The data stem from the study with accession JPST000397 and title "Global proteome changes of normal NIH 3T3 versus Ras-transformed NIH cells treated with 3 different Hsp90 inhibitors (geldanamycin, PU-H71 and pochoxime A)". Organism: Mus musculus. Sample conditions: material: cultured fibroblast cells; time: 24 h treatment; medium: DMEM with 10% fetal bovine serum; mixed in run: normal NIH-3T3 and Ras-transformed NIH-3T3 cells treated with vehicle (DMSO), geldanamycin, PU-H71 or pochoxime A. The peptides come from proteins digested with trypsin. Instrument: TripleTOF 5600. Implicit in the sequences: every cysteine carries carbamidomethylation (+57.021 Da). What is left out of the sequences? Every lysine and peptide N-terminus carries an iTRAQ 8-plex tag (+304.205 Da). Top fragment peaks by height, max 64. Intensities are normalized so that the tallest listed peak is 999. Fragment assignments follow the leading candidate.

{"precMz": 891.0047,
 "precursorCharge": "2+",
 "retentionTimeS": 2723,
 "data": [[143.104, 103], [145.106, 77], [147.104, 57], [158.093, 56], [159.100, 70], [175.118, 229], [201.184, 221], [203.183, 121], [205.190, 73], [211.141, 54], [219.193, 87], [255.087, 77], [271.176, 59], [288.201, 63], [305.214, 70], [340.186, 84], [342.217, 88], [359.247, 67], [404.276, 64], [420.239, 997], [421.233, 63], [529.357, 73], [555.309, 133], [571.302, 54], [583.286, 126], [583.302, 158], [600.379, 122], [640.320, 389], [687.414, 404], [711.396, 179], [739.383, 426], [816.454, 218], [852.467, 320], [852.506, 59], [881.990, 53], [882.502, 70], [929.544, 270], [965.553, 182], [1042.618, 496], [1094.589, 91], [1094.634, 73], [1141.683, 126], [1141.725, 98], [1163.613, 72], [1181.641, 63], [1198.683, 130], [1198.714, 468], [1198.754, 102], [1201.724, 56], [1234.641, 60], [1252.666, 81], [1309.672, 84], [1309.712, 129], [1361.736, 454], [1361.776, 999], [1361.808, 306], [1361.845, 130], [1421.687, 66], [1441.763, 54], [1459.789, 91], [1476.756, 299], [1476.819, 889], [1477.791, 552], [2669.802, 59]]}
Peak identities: [(1361.78, "y_13"), (420.24, "b_1"), (1042.62, "y_10"), (1198.71, "y_12"), (739.38, "b_4"), (687.41, "y_7"), (640.32, "b_3"), (852.47, "b_5"), (929.54, "y_9"), (175.12, "y_1"), (816.45, "y_8"), (965.55, "b_6"), (711.40, "a_4"), (583.30, "b_2"), (555.31, "a_2"), (1309.71, "b_10"), (1141.68, "y_11"), (600.38, "y_6"), (1094.59, "b_7"), (342.22, "y_3-NH3"), (1252.67, "b_9"), (1163.61, "b_8-H2O"), (882.50, "precursor-NH3²⁺"), (359.25, "y_3"), (288.20, "y_2"), (1181.64, "b_8"), (1234.64, "b_9-H2O"), (271.18, "y_2-NH3"), (158.09, "y_1-NH3"), (881.99, "precursor-H2O²⁺")]
Leading candidate: DYGVLLESAGIALR, probability 0.99
Modifications: only the fixed ones; Molecular formula: C73[13C]7H133N20[15N]O24; Monoisotopic mass: 1780.0038 Da; Intensity explained: 59%; Backbone bonds with an ion: 13 of 13; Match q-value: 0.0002; Taxon: Mus musculus; Observed mass: 1779.995 Da; Order taken from the database: none